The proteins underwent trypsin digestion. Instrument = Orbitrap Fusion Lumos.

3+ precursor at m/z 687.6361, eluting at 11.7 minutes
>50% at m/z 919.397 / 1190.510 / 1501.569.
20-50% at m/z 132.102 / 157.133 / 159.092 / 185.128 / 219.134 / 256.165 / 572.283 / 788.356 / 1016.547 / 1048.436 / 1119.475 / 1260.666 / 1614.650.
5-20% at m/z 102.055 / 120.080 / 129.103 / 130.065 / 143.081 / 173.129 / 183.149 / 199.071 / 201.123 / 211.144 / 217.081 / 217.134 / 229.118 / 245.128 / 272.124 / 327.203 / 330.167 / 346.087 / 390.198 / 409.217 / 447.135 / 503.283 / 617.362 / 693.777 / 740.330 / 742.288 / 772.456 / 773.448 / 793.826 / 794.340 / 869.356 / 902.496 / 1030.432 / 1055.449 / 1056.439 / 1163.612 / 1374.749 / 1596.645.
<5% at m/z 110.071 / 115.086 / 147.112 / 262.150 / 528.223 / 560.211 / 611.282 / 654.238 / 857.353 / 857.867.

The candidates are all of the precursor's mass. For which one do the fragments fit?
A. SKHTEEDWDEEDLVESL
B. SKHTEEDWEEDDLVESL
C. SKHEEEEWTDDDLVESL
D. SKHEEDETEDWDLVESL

C - SKHEEEEWTDDDLVESL. The matched b and y ions number 6 for A, 6 for B, 11 for C and 7 for D.

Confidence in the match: confident
Ion assignments: 1501.57 is b12 | 219.13 is y2 | 132.10 is y1 | 1614.65 is b13 | 159.09 is W immonium | 201.12 is y2-H2O | 869.36 is b7 | 447.14 is int. TDDD | 1596.65 is b13-H2O | 1055.45 is b8 | 346.09 is int. DDD | 742.29 is b12-H2O(2+) | 740.33 is b6 | 102.06 is E immonium | 330.17 is y3-H2O | 693.78 is b11(2+) | 110.07 is H immonium | 611.28 is b5 | 528.22 is b8(2+) | 857.35 is b14(2+)